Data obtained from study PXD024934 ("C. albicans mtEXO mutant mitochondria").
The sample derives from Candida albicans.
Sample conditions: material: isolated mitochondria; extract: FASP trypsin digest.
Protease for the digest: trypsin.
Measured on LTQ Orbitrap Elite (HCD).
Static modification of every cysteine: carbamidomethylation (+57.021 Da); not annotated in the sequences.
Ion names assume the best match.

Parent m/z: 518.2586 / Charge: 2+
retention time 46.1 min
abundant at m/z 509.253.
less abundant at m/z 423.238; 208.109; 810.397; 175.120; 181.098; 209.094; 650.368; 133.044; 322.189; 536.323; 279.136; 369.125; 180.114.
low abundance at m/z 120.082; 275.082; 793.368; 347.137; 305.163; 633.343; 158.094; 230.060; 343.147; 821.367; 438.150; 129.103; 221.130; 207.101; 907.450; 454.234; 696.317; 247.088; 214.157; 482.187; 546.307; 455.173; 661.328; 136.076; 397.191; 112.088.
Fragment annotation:
mz,ion
175.120,y1 +R
322.189,y2 +F
423.238,y3 +T
536.323,y4 +I
650.368,y5 +N
810.397,y6 +C
907.450,y7 +P
158.094,y1-NH3
305.163,y2-NH3
633.343,y5-NH3
793.368,y6-NH3
397.191,y6-NH3++
208.109,b2-H2O
209.094,b2-NH3
369.125,b3-NH3
482.187,b4-H2O
696.317,b6-H2O
509.253,precursor-H2O++
247.088,int CN-CO
275.082,int CN
112.088,imm(R-NH3)
120.082,imm(F)
133.044,imm(C(cam))
Ranking:
1) QPCNITFR (99%)
Share of listed intensity explained: 78%
Bonds covered: 7 of 7
Species: Candida albicans
Observed mass: 1034.503 Da
Residues the ladder does not order: none